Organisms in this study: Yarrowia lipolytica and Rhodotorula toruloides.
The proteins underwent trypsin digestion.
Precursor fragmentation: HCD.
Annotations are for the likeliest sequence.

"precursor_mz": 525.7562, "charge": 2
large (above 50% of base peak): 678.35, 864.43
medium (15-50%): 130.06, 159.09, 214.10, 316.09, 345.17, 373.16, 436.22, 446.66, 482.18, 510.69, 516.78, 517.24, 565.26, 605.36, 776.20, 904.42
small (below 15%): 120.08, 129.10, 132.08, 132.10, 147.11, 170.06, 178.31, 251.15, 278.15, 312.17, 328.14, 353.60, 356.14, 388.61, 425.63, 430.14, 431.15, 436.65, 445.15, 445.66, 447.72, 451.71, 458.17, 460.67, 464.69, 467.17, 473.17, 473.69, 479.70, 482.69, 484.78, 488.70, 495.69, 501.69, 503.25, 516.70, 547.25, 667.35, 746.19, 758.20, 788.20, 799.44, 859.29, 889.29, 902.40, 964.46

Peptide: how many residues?
It contains 8 residues.

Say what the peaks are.
m/z 678.35: y6
m/z 864.43: y7
m/z 159.09: immonium W
m/z 517.24: p-NH3++
m/z 565.26: y5
m/z 345.17: a2
m/z 373.16: b2
m/z 436.22: y4
m/z 147.11: y1
m/z 278.15: y2
m/z 129.10: y1-H2O
m/z 547.25: y5-H2O

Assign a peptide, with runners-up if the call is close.
  WWIEGTMK: 99%

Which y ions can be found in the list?
y1, y2, y4, y5, y6 and y7.

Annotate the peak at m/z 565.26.
m/z 565.26 = y5; the last 5 residues (EGTMK), charge 1+.

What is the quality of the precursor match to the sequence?
Against the calculated m/z of 525.7575, the error is -2.5 ppm.

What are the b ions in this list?
b2.